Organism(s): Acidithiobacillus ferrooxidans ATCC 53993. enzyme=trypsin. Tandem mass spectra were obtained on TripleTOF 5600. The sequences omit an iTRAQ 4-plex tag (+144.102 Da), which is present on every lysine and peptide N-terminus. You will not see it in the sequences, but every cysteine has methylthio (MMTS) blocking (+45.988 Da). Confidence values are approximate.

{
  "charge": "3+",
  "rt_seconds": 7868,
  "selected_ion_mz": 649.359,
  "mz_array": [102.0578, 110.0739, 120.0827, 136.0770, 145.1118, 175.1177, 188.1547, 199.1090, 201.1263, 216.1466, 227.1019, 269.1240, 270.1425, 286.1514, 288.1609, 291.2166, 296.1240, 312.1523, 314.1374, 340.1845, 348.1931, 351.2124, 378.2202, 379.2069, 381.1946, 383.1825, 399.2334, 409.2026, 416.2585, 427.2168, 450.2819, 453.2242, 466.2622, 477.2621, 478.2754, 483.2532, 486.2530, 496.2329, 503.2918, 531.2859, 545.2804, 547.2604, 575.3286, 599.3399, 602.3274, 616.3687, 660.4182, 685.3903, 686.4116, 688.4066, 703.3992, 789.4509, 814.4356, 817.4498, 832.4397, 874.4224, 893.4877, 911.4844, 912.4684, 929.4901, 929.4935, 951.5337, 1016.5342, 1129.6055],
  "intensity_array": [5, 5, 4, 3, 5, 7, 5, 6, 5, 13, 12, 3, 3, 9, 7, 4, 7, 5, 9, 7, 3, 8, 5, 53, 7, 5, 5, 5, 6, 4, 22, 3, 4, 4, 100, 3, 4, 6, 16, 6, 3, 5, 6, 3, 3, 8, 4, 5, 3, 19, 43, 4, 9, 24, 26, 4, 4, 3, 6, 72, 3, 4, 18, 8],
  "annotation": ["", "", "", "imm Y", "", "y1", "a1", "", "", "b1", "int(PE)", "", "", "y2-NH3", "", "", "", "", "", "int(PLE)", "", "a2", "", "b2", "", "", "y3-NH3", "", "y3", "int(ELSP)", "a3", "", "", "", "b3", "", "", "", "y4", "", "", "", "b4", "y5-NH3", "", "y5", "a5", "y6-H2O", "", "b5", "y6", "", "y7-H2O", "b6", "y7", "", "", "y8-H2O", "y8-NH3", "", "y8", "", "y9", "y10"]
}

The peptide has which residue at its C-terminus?
It is arginine (R).

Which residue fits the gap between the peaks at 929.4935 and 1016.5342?
A difference of 87.0407 is observed; it matches serine (S), residue mass 87.0320.

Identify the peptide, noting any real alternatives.
  AYVPLELSPESLSIQR, 0.99

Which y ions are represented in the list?
y1, y3, y4, y5, y6, y7, y8, y9 and y10.